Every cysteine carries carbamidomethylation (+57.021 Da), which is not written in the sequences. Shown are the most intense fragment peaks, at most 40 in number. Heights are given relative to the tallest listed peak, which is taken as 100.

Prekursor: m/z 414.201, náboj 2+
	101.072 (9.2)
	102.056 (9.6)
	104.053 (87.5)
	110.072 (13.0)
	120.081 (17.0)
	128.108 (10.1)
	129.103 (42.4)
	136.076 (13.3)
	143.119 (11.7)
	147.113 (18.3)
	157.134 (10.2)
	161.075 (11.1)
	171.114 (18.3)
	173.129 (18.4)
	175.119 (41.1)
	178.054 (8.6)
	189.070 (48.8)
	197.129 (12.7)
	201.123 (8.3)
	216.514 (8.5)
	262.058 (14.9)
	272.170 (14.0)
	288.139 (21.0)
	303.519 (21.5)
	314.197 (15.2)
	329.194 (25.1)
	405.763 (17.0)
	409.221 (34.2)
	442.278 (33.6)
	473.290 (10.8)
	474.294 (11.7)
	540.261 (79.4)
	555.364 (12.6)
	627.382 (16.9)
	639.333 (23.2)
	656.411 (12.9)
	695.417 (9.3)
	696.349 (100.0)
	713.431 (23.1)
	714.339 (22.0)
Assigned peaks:
y1+	175.12
y3+	409.22
y4+	540.26
y5+	639.33
y6+	696.35
b2+	189.07
b3+	288.14
a2+	161.08
M immonium	104.05
F immonium	120.08
First choice: MGVMFSR
Assignment confidence: near certain
Other possibilities: n/a
Mods: none
Chemical formula: C35H58N10O9S2
Calculated monoisotopic mass: 826.3830 Da
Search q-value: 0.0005
Measured neutral mass: 826.387 Da

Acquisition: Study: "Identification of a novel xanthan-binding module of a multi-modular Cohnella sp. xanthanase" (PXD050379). Organism of origin: Cohnella sp. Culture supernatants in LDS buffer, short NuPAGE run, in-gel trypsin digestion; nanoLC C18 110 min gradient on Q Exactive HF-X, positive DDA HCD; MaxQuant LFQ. Sample conditions: strain: 56 VKM B-36720; genome: JAZDQE000000000; material: culture supernatant (secretome); extract: in-gel tryptic digest. Cleaved with trypsin. Peptides were fragmented with HCD.